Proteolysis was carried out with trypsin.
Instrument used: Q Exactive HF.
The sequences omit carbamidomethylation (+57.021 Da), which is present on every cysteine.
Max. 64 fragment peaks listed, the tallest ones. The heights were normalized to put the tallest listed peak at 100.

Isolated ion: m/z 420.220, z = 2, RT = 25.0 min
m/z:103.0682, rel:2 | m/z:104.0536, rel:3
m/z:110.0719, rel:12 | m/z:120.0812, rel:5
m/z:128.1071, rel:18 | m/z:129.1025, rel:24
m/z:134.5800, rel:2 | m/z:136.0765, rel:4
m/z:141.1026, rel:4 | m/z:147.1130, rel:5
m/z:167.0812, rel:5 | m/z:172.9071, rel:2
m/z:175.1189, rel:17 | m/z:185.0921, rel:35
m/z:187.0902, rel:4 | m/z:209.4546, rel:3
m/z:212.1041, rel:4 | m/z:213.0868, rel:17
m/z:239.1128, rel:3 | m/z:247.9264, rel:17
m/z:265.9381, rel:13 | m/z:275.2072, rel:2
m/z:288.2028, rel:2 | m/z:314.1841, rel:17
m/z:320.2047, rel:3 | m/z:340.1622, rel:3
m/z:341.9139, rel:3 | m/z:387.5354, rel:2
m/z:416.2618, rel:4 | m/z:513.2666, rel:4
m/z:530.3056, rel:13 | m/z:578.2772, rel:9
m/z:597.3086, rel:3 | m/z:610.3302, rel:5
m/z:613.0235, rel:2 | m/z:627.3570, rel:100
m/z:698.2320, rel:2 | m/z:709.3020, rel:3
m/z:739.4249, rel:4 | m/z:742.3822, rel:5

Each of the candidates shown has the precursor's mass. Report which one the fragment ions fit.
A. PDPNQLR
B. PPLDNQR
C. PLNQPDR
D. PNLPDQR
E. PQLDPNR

Candidate A: PDPNQLR. b and y ion matches: 8 for A, 2 for B, 2 for C, 3 for D and 2 for E.

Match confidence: very high
Peaks accounted for: 175.1189: y(1) | 288.2028: y(2) | 416.2618: y(3) | 530.3056: y(4) | 627.3570: y(5) | 314.1841: y(5)^2 | 742.3822: y(6) | 213.0868: b(2) | 610.3302: y(5)-NH3 | 185.0921: a(2) | 212.1041: int(PN) | 340.1622: int(PNQ)